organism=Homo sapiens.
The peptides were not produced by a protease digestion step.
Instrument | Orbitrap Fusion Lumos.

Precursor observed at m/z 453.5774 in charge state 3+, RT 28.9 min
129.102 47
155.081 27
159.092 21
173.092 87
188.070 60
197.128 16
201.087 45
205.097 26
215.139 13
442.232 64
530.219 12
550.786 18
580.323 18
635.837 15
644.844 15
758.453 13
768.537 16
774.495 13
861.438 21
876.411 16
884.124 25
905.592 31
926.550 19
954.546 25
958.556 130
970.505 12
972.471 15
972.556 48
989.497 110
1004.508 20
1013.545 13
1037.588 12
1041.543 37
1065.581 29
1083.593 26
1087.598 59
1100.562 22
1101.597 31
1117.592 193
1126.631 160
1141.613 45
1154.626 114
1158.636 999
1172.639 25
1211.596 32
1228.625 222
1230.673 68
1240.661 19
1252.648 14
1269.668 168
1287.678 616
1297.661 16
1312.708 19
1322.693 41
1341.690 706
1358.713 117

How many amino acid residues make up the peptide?
11 residues.

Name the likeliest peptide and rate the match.
AEAEKRREALW
Match confidence: almost certain

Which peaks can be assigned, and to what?
| m/z | ion |
|---|---|
| 159.092 | Imm-W |
| 173.092 | a2 |
| 201.087 | b2 |
| 205.097 | y1 |
| 958.556 | y7 |
| 970.505 | b8 |
| 1013.545 | a9 |
| 1041.543 | b9 |
| 1087.598 | y8 |
| 1126.631 | a10 |
| 1141.613 | y9-NH3 |
| 1154.626 | b10 |
| 1158.636 | y9 |
| 1269.668 | y10-H2O |
| 1287.678 | y10 |
| 1358.713 | parent |

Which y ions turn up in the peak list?
y1, y7, y8, y9 and y10.

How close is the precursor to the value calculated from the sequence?
Expected m/z 453.5774; deviation +0.1 ppm.

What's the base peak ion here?
The peak at m/z 1158.636 is assigned to y9, which represents the last 9 residues (AEKRREALW), charge 1+.